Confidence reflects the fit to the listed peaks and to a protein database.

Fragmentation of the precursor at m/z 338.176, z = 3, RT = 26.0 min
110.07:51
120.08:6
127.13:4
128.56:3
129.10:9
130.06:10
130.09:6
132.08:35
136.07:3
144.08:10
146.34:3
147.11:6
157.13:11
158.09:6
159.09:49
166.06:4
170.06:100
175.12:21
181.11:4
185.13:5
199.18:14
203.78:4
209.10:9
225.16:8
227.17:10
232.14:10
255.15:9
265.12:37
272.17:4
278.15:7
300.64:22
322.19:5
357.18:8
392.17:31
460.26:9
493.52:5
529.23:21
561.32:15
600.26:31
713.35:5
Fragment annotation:
175.12 y1 +R
232.14 y2 +G
392.17 y3 +C[Carbamidomethyl]
529.23 y4 +H
265.12 y4++
600.26 y5 +A
300.64 y5++
713.35 y6 +L
357.18 y6++
158.09 y1-NH3
272.17 a2
157.13 int. LA-CO
181.11 int. AH-CO
185.13 int. LA
199.18 int. LL-CO
209.10 int. AH
227.17 int. LL
322.19 int. LAH
110.07 imm(H)
159.09 imm(W)
Top hit: WLLAHC[Carbamidomethyl]GR, 0.99
Modifications: carbamidomethylation on C6 | Chemical formula: C45H69N15O10S | Calculated monoisotopic mass: 1011.5073 Da | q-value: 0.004 | Source protein: DNA-dependent protein kinase catalytic subunit (PRKDC, P78527) | Residues: 1171-1178 | Neutral mass: 1011.506 Da | Residues the ladder does not order: W1-L2

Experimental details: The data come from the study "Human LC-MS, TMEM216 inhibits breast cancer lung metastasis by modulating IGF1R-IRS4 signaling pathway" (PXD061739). The material is from Homo sapiens. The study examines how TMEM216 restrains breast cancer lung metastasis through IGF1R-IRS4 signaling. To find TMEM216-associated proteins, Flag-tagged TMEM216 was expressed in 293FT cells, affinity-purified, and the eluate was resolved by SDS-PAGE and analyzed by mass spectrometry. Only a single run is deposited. The sample: strain: 293FT; material: cells; genotype: Flag-TMEM216 expression; treatment: Flag pull-down, bait TMEM216; extract: anti-Flag affinity eluate, SDS-PAGE gel band. Proteolysis: trypsin. The instrument was Q Exactive, and the fragmentation method was HCD.